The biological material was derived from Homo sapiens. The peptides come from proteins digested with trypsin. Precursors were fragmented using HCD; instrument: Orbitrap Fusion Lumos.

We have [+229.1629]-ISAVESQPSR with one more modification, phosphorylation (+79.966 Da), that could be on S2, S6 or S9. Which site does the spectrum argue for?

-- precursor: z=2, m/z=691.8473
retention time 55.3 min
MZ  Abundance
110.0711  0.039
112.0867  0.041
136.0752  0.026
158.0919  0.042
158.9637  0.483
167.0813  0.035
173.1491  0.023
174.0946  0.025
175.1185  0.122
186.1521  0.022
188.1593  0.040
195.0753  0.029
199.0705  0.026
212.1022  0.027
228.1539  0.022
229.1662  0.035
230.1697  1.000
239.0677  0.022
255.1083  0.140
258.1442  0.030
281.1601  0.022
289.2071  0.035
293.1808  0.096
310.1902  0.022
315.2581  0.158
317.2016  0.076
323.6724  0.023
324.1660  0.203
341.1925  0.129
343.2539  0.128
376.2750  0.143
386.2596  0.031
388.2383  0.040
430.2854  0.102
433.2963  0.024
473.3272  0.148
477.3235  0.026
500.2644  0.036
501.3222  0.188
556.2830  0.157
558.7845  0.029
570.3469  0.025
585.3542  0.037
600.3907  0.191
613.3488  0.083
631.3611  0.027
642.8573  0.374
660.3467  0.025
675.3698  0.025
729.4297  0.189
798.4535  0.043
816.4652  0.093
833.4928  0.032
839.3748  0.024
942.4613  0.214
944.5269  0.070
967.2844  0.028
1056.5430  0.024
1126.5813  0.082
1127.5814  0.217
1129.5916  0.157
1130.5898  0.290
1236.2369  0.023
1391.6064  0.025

The site turns out to be S9: [+229.1629]-ISAVESQPS[+79.9663]R. b6 at 816.4652 and b7 at 944.5269 can be explained by S9 but not by S6. S9 fits b3 at 501.3222, b4 at 600.3907 and b5 at 729.4297; the alternative, S2, fails to.

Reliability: 0.99
Peak assignments: 112.0867 (imm R-NH3), 158.0919 (y1-NH3), 175.1185 (y1), 230.1697 (tag ion), 258.1442 (SAV internal), 315.2581 (a1), 341.1925 (y3-H3PO4), 343.2539 (b1), 430.2854 (b2), 473.3272 (a3), 501.3222 (b3), 556.2830 (y5-H3PO4), 600.3907 (b4), 642.8573 (precursor-H3PO4++), 729.4297 (b5), 798.4535 (b6-H2O), 816.4652 (b6), 942.4613 (y9-H3PO4), 944.5269 (b7)